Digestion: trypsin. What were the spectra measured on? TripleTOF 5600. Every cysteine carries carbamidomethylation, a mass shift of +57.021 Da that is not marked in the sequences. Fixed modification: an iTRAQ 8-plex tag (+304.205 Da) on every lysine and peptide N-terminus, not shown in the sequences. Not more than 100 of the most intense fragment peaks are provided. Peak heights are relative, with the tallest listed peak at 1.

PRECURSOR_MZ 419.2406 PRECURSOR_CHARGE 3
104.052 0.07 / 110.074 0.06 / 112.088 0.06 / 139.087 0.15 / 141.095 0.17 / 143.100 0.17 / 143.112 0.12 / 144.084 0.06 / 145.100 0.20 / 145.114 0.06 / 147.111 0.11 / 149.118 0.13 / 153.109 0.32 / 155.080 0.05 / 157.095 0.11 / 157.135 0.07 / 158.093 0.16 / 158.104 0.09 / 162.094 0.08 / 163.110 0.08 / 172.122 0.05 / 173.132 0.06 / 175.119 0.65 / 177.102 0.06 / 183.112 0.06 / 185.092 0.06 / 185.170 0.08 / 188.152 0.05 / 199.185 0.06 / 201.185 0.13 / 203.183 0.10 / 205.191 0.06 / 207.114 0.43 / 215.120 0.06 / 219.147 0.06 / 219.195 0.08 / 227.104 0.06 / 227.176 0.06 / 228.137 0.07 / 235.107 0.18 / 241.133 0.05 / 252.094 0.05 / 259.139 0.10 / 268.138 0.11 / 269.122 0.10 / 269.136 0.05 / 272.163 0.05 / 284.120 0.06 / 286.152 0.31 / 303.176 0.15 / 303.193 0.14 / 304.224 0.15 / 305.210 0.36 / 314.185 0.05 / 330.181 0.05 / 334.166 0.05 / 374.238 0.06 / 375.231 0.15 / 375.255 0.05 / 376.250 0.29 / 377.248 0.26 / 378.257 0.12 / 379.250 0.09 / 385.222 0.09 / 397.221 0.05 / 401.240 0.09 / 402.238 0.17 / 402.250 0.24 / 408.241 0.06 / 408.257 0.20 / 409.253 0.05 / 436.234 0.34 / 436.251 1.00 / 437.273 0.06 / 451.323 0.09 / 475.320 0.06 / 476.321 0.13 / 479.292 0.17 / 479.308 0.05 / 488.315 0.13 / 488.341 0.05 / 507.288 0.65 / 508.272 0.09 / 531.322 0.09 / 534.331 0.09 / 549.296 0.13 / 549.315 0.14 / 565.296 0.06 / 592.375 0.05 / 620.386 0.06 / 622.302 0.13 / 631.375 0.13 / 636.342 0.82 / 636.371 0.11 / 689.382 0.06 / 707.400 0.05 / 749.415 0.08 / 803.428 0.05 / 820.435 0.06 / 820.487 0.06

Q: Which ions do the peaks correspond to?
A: 175.119 [y1 +R], 303.176 [y2 +Q], 402.250 [y3 +V], 549.315 [y4 +F], 636.342 [y5 +S], 749.415 [y6 +L], 436.251 [b1 +M], 507.288 [b2 +A], 707.400 [b4 +LS], 158.093 [y1-NH3], 286.152 [y2-NH3], 385.222 [y3-NH3], 803.428 [y7-NH3], 689.382 [b4-H2O], 408.257 [a1], 479.292 [a2], 592.375 [a3], 104.052 [imm. M], 112.088 [imm. R-NH3], 305.210 [whole tag]

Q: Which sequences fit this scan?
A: MALSFVQR
Estimated confidence: 99%

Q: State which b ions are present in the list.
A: b1, b2 and b4.